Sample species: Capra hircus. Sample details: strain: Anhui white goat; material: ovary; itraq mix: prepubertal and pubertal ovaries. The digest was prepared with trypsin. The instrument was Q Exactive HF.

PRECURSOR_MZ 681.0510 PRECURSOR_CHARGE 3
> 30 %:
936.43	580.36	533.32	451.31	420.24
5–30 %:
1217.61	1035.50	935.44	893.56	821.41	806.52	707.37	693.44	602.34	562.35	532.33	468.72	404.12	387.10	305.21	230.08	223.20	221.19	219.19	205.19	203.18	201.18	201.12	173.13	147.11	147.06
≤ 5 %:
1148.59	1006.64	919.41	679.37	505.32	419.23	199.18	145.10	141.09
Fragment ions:
451.31: y(1) +K(itraq8)
580.36: y(2) +E
693.44: y(3) +L
806.52: y(4) +L
893.56: y(5) +S
1006.64: y(6) +L
420.24: b(1) +(itraq8)-D
533.32: b(2) +I
707.37: b(3) +C(pam)
821.41: b(4) +N
936.43: b(5) +D
1035.50: b(6) +V
1148.59: b(7) +L
562.35: y(2)-H2O
919.41: b(5)-NH3
1217.61: b(8)-H2O
505.32: a(2)
679.37: a(3)
173.13: int. LS-CO
201.12: int. LS
230.08: int. ND
404.12: int. C(pam)ND
305.21: cleaved tag
Sequence: (itraq8)-DIC(pam)NDVLSLLEK(itraq8)
Conf.: 90%
Modified residues: an iTRAQ 8-plex tag on the N-terminus, propionamide on C3 and an iTRAQ 8-plex tag on K12; Molecular formula: C75[13C]14H153N21[15N]2O28S; Intensity explained: 76%; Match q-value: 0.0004; Order not fixed by the main ion series: none